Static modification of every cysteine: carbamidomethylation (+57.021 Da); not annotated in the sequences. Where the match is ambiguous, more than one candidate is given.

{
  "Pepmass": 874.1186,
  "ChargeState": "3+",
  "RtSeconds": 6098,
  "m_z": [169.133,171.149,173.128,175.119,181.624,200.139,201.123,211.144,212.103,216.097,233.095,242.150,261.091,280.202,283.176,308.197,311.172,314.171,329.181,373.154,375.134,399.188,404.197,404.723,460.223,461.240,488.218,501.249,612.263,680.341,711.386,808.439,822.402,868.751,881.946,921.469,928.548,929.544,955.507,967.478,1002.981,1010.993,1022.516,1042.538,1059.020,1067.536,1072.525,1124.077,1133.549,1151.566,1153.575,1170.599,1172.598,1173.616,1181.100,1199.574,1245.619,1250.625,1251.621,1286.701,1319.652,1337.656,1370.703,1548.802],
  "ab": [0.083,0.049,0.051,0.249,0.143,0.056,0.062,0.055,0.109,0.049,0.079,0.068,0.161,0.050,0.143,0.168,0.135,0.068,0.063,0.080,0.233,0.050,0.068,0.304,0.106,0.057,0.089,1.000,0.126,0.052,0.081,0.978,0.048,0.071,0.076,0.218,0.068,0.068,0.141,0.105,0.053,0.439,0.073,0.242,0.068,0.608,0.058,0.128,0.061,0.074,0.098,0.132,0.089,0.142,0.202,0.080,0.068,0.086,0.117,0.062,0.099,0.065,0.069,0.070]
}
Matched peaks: 173.128 int VT-CO; 201.123 int VT; 211.144 int PL; 212.103 b3; 216.097 int QS; 242.150 int LQ; 283.176 a4; 308.197 int PPL; 311.172 b4; 329.181 int SLQ; 404.197 y3; 404.723 y7²⁺; 460.223 int QSFP; 501.249 y4; 612.263 b7; 711.386 y6; 808.439 y7; 822.402 b9; 921.469 b10; 955.507 y8; 1022.516 b11; 1042.538 y9; 1133.549 b12-H2O; 1151.566 b12; 1153.575 y10-NH3; 1170.599 y10; 1250.625 b13; 1251.621 b13 13C; 1319.652 b14-H2O; 1337.656 b14; 1370.703 y12
Interpretation: GGPVGDEPLVTEVSLQSFPPLPPCK (near certain)
Mass error: +3.3 ppm
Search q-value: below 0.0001
Protein: Kinesin-like protein (Kif23, G3H3R6)
Location: 475-499
Species: Cricetulus griseus
Observed mass: 2619.334 Da

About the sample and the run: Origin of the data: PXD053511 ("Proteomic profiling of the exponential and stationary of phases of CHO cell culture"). In terms of species, the sample is from Cricetulus griseus. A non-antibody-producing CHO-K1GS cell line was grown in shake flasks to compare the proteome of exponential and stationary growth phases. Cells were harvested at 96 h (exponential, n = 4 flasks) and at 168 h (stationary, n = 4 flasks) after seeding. The digestion used trypsin. Instrument = Orbitrap Eclipse; fragmentation = HCD.